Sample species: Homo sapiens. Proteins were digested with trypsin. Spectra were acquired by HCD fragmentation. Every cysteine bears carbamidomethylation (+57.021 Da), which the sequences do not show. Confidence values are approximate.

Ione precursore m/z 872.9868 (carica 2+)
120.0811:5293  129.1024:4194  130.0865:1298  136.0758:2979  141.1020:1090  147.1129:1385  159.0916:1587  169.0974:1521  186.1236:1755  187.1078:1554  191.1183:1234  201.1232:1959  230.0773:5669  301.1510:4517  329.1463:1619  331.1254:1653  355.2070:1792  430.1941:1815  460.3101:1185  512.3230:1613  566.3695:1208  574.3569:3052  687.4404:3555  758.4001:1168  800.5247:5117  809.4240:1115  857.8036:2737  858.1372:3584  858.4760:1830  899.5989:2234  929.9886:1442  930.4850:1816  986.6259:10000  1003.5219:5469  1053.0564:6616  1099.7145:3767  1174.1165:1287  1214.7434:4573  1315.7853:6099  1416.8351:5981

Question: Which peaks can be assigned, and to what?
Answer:
129.10,y1-H2O
130.09,y1-NH3
147.11,y1
169.10,int(SV-H2O)
187.11,int(SV)
201.12,int(VT)
230.08,b3
301.15,a4
329.15,b4
430.19,b5
460.31,y4
574.36,y5
687.44,y6
800.52,y7
899.60,y8
986.63,y9
1099.71,y10
1214.74,y11
1315.79,y12
1416.84,y13

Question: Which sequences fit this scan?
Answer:
1) GGN[Deamidated]VTTDISVLINSLIK (0.99)

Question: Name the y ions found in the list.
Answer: y1, y4, y5, y6, y7, y8, y9, y10, y11, y12 and y13.

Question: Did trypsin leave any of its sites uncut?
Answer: There are none.